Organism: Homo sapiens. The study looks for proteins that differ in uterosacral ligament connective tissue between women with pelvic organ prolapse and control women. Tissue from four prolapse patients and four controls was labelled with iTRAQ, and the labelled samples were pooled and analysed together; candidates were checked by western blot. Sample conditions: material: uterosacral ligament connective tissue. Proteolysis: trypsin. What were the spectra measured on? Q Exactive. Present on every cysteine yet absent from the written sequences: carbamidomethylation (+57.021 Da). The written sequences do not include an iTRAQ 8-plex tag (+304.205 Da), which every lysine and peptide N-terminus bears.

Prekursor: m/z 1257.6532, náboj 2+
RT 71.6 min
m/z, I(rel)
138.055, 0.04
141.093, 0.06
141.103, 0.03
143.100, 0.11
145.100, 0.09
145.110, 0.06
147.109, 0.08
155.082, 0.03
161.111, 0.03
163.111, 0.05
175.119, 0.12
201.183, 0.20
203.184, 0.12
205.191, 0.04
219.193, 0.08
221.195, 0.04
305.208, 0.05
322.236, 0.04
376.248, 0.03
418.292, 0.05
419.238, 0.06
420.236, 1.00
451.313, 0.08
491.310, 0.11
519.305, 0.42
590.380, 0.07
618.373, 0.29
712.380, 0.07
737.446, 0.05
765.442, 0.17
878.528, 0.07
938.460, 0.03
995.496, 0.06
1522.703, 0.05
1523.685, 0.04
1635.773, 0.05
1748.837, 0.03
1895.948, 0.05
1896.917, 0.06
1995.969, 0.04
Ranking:
#1 DVVFLIDGSQ[Ammonia-loss]SAGPEFQYVR	outside chance
Observed mass: 2513.292 Da
Assignments:
int GP 155.082
y1+ 175.119
y3-H2O+ 419.238
b1+ 420.236
a2+ 491.310
b2+ 519.305
a3+ 590.380
b3+ 618.373
y5+ 712.380
a4+ 737.446
b4+ 765.442
b5+ 878.528
y7+ 938.460
y8+ 995.496
y14+ 1523.685
y17+ 1896.917
y18+ 1995.969